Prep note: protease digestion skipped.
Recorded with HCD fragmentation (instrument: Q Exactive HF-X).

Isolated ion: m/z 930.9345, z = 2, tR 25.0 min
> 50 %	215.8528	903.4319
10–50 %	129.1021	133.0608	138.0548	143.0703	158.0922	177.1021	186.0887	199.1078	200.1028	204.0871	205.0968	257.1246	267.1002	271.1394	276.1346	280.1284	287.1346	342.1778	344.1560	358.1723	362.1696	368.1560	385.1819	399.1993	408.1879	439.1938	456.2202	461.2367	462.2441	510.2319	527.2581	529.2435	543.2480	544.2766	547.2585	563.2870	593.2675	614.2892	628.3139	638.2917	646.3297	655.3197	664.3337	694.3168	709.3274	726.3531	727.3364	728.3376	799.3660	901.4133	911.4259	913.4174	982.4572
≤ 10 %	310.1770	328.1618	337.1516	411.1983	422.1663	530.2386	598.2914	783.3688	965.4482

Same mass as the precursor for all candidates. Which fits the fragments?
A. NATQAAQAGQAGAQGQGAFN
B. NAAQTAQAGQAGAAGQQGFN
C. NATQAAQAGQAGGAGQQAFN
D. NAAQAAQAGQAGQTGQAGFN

The answer is D. Matches (b and y ions) = 6 for A, 7 for B, 4 for C and 16 for D.

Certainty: 99%
Fragment assignments: 133.0608 = y1; 158.0922 = a2; 177.1021 = int(GF-CO); 186.0887 = b2; 200.1028 = int(AQ); 205.0968 = int(GF); 257.1246 = b3; 271.1394 = int(AAQ); 276.1346 = int(AGF); 280.1284 = y2; 287.1346 = int(GQT); 328.1618 = int(AQAG); 337.1516 = y3; 342.1778 = int(AAQA); 344.1560 = int(GQTG); 358.1723 = int(AGQT); 368.1560 = b4-NH3; 385.1819 = b4; 399.1993 = int(QAAQ); 408.1879 = y4; 439.1938 = b5-NH3; 456.2202 = b5; 510.2319 = b6-NH3; 527.2581 = b6; 593.2675 = y6; 638.2917 = b7-NH3; 655.3197 = b7; 694.3168 = y7; 709.3274 = b8-NH3; 726.3531 = b8; 783.3688 = b9; 911.4259 = b10; 965.4482 = b11-NH3; 982.4572 = b11